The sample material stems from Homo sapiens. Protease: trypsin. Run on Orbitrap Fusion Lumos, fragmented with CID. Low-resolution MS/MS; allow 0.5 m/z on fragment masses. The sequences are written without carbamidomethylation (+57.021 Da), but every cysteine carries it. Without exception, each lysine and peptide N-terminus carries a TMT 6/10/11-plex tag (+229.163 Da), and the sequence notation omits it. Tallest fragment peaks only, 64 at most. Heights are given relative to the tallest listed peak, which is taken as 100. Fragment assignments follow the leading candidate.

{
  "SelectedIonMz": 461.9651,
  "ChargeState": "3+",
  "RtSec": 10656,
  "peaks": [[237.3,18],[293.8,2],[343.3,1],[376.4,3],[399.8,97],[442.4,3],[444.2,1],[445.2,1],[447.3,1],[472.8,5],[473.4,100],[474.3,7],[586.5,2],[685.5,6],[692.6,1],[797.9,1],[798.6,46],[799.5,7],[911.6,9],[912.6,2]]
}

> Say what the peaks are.
- y2, 473.4
- b5²⁺, 399.8
- b5, 798.6
- y2²⁺, 237.3
- b6, 911.6
- y2 iso1, 474.3
- b5 iso1, 799.5
- b4, 685.5
- y6²⁺, 472.8
- y1, 376.4
- y3²⁺, 293.8
- y3, 586.5
- b6 iso1, 912.6

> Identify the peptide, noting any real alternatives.
  LPMNLLPK, very high, 98%

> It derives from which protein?
Deubiquitinating protein VCPIP1 (VCPIP1, Q96JH7), residues 369 to 376.

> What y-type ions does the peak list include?
y1, y2, y3 and y6.

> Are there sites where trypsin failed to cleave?
No missed cleavages.

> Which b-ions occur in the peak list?
b4, b5 and b6.